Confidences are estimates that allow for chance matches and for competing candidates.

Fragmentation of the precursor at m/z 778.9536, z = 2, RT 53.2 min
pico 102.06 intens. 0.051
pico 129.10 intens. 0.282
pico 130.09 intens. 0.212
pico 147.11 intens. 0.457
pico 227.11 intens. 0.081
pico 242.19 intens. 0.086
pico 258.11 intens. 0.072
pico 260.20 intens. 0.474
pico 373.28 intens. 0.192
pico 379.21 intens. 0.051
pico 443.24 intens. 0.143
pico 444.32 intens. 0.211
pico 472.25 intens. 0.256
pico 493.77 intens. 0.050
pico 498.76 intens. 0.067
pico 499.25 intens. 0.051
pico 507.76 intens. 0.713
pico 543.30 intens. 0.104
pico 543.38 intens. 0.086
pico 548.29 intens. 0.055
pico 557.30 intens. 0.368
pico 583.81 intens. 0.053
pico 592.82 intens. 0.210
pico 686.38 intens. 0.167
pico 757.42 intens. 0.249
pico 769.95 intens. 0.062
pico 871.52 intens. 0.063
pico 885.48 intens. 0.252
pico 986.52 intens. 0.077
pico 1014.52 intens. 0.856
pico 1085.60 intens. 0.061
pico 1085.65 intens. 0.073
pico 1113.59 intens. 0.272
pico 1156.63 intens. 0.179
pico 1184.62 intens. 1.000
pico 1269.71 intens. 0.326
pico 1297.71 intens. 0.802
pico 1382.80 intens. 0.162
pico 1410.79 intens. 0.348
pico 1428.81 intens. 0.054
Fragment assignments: 147.11 is y1 +K; 260.20 is y2 +L; 373.28 is y3 +L; 444.32 is y4 +A; 543.38 is y5 +V; 871.52 is y8 +AQE; 1085.65 is y10 +TL; 472.25 is b4; 686.38 is b6 +TL; 757.42 is b7 +A; 379.21 is b7++; 885.48 is b8 +Q; 443.24 is b8++; 1014.52 is b9 +E; 507.76 is b9++; 1113.59 is b10 +V; 557.30 is b10++; 1184.62 is b11 +A; 592.82 is b11++; 1297.71 is b12 +L; 1410.79 is b13 +L; 129.10 is y1-H2O; 130.09 is y1-NH3; 242.19 is y2-H2O; 227.11 is b2-NH3; 498.76 is b9-H2O++; 499.25 is b9-NH3++; 548.29 is b10-H2O++; 583.81 is b11-H2O++; 986.52 is a9; 1156.63 is a11; 1269.71 is a12; 1382.80 is a13; 769.95 is prec-H2O++; 258.11 is int. QE; 102.06 is E immonium
Possible identities: {"SRLDTLAQEVALLK": 0.99}
Modified residues: none | Molecular formula: C68H121N19O22 | Calculated monoisotopic mass: 1555.8934 Da | Share of listed intensity explained: 97% | From protein: Tetranectin (CLEC3B, P05452) | Taxon: Homo sapiens | Order taken from the database: S1-D4, T5-L6

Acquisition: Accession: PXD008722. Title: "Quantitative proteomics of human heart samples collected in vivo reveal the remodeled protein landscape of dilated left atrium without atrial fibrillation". Source species: Homo sapiens. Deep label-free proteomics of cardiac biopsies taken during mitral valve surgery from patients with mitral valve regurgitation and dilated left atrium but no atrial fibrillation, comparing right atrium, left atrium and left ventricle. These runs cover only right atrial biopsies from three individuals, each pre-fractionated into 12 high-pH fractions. The sample: material: right atrium biopsy; clinical group: mitral valve regurgitation; fraction: 2. Digestion enzyme: trypsin. How were the spectra acquired? On Q Exactive, using HCD.